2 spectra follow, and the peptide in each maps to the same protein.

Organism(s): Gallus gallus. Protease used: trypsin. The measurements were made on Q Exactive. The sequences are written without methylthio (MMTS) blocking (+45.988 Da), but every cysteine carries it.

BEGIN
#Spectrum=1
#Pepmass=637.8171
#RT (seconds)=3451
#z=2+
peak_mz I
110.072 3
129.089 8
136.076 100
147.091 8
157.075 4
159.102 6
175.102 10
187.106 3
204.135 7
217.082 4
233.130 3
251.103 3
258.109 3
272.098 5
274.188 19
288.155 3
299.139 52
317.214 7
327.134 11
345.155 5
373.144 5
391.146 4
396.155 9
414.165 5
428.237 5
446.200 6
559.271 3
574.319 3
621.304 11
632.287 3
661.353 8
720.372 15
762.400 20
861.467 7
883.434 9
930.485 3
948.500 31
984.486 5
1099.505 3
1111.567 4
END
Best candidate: YYSVTSEQLGK [99%]
Assigned peaks: 136.076 imm(Y); 299.139 a2; 948.500 y9; 762.400 y7; 327.134 b2; 396.155 b3-H2O; 661.353 y6; 204.135 y2; 861.467 y8; 414.165 b3; 217.082 internal-SE; 1111.567 y10; 187.106 y2-NH3; 574.319 y5; 258.109 internal-EQ; 930.485 y9-H2O; 288.155 internal-SVT; 251.103 internal-YS

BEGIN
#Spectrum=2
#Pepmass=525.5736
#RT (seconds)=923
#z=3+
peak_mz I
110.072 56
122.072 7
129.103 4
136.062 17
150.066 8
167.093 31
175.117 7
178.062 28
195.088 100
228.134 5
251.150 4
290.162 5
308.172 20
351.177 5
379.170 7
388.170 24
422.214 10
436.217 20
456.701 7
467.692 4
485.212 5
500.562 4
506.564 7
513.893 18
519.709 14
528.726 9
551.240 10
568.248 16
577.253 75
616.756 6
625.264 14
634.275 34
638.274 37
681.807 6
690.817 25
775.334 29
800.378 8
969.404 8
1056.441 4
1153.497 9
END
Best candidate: GHLNPSGHHSDSSSR [99%]
Assigned peaks: 195.088 b2; 577.253 y11^2; 110.072 imm(H); 638.274 y6; 634.275 y12^2; 167.093 a2; 775.334 y7; 690.817 y13^2; 388.170 y7^2; 436.217 y4; 308.172 b3; 568.248 y11-H2O^2; 625.264 y12-H2O^2; 422.214 b4; 551.240 y5; 1153.497 y11; 528.726 y10^2; 969.404 y9; 800.378 b8; 456.701 y8^2; 379.170 y7-H2O^2; 506.564 y14^3; 175.117 y1; 681.807 y13-H2O^2; 485.212 y9^2; 290.162 b3-H2O; 228.134 internal-LN; 1056.441 y10; 251.150 internal-HL

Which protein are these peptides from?
Endonuclease domain containing 1 (K123, A0A8V0XPK6).

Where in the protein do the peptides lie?
YYSVTSEQLGK (128-138), GHLNPSGHHSDSSSR (155-169).

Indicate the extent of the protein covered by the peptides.
9% of the sequence (26 out of 290 residues).